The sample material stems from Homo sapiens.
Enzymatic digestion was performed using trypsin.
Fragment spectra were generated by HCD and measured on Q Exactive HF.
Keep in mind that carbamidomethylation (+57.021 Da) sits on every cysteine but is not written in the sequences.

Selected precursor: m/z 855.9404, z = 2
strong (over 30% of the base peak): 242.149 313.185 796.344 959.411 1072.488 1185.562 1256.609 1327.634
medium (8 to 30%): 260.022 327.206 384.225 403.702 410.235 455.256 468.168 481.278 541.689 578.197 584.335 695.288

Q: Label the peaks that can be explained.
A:
695.288 y5
796.344 y6 +T
959.411 y7 +Y
1072.488 y8 +I
1185.562 y9 +L
1256.609 y10 +A
1327.634 y11 +A
384.225 b4
455.256 b5 +A
242.149 int AK[+42.0106]
313.185 int AAK[+42.0106]

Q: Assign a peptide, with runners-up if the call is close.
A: AAAK[+42.0106]AALIYTCTVCR, almost certain, 98%

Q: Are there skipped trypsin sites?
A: The peptide contains none.

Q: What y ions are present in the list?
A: y5, y6, y7, y8, y9, y10 and y11.

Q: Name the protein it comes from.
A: Zinc finger protein 706 (ZNF706, Q9Y5V0), residues 31 to 45.